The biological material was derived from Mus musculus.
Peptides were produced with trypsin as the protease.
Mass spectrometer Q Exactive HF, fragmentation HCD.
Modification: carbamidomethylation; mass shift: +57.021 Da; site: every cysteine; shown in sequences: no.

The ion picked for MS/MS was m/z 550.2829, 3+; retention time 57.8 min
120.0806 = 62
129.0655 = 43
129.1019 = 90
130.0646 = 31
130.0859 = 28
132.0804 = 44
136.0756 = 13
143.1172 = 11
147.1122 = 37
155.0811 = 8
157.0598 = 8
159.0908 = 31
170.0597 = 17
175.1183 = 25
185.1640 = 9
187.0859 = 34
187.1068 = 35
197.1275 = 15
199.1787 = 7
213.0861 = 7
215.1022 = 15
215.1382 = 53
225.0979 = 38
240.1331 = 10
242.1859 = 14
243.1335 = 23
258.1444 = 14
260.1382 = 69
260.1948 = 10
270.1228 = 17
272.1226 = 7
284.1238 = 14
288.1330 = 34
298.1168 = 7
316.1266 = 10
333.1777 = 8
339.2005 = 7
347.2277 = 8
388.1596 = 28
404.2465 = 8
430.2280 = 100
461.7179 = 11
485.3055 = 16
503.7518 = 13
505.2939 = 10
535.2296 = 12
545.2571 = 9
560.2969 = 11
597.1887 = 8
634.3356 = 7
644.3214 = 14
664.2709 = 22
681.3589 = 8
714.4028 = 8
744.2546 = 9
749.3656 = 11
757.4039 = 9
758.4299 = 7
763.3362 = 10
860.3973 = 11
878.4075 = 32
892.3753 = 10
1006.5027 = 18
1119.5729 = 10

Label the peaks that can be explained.
| m/z | ion |
|---|---|
| 129.1019 | y1-H2O |
| 130.0859 | y1-NH3 |
| 147.1122 | y1 |
| 159.0908 | Imm-W |
| 240.1331 | int GSL-H2O |
| 242.1859 | y2-H2O |
| 258.1444 | int GSL |
| 260.1382 | a2 |
| 260.1948 | y2 |
| 270.1228 | b2-H2O |
| 288.1330 | b2 |
| 347.2277 | y3 |
| 404.2465 | y4 |
| 503.7518 | y9^2 |
| 505.2939 | y5 |
| 560.2969 | y10^2 |
| 634.3356 | y6 |
| 681.3589 | y12^2 |
| 749.3656 | y7 |
| 860.3973 | y8-H2O |
| 878.4075 | y8 |
| 1006.5027 | y9 |
| 1119.5729 | y10 |

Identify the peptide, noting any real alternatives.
{"TWEILKEDETGSLK": "98%"}

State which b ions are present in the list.
b2.